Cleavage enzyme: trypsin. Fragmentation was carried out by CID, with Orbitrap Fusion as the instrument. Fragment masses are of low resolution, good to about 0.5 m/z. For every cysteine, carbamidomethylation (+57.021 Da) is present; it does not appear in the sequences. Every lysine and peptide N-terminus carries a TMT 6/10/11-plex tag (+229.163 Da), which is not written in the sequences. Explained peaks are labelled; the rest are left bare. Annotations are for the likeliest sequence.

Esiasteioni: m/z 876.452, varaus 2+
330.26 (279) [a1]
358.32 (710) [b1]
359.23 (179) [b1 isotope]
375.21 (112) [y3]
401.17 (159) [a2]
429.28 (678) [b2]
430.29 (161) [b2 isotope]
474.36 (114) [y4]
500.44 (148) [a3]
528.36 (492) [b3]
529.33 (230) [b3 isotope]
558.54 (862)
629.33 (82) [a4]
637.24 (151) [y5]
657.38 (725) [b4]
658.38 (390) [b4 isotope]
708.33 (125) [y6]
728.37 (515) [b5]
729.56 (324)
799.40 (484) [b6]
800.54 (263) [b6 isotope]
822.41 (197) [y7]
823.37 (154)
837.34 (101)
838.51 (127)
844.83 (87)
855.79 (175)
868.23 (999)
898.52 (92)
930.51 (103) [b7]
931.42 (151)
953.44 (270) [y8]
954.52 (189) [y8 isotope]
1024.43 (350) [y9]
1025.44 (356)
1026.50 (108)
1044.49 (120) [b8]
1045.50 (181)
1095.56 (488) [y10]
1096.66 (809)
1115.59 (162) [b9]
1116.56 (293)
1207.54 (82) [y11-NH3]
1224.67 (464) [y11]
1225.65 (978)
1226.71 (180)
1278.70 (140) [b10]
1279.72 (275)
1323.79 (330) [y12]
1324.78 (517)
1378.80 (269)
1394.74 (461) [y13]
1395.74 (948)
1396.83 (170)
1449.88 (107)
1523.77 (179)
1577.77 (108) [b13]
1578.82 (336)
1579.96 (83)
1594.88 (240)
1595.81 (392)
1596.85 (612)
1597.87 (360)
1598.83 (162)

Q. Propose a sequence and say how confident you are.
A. QAVEAAMNAYVAER
Estimated confidence: high, 99%